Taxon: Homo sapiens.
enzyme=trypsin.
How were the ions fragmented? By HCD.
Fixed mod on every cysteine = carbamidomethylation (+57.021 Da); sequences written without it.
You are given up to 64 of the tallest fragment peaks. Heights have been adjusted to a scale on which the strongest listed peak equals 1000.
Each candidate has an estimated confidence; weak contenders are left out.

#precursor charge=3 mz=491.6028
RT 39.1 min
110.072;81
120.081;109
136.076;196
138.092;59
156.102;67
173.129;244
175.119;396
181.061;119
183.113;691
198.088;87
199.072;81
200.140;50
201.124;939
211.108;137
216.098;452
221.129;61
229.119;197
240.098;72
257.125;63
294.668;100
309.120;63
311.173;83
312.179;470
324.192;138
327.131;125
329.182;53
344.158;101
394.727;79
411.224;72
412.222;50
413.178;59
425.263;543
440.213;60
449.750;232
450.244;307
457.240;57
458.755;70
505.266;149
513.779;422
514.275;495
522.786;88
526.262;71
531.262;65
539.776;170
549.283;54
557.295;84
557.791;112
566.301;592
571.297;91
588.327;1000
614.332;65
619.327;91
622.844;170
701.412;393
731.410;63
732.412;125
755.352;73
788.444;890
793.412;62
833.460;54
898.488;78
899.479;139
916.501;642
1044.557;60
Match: Q[+0.9840]VLSQQSLYLHR - 0.99
PTMs: deamidation on Q1
Elemental formula: C65H105N19O20
Matched intensity: 78%
Bonds covered: 10 of 11
Observed mass: 1471.787 Da
Fragment matches:
110.072;81 H immonium
120.081;109 ?
136.076;196 Y immonium
138.092;59 ?
156.102;67 ?
173.129;244 ?
175.119;396 y1+
181.061;119 ?
183.113;691 ?
198.088;87 int(SQ-H2O)
199.072;81 ?
200.140;50 ?
201.124;939 a2+
211.108;137 b2-H2O+
216.098;452 int(SQ)
221.129;61 ?
229.119;197 b2+
240.098;72 ?
257.125;63 int(QQ)
294.668;100 y4++
309.120;63 ?
311.173;83 int(LSQ-H2O)
312.179;470 y2+
324.192;138 b3-H2O+
327.131;125 ?
329.182;53 int(LSQ)
344.158;101 int(SQQ)
394.727;79 y6++
411.224;72 b4-H2O+
412.222;50 ?
413.178;59 ?
425.263;543 y3+
440.213;60 ?
449.750;232 y7-H2O++
450.244;307 y7-NH3++
457.240;57 int(LSQQ)
458.755;70 y7++
505.266;149 ?
513.779;422 y8-H2O++
514.275;495 y8-NH3++
522.786;88 y8++
526.262;71 ?
531.262;65 ?
539.776;170 ?
549.283;54 ?
557.295;84 b5+
557.791;112 y9-NH3++
566.301;592 y9++
571.297;91 y4-NH3+
588.327;1000 y4+
614.332;65 y10-NH3++
619.327;91 ?
622.844;170 y10++
701.412;393 y5+
731.410;63 ?
732.412;125 ?
755.352;73 b7-NH3+
788.444;890 y6+
793.412;62 ?
833.460;54 ?
898.488;78 y7-H2O+
899.479;139 y7-NH3+
916.501;642 y7+
1044.557;60 y8+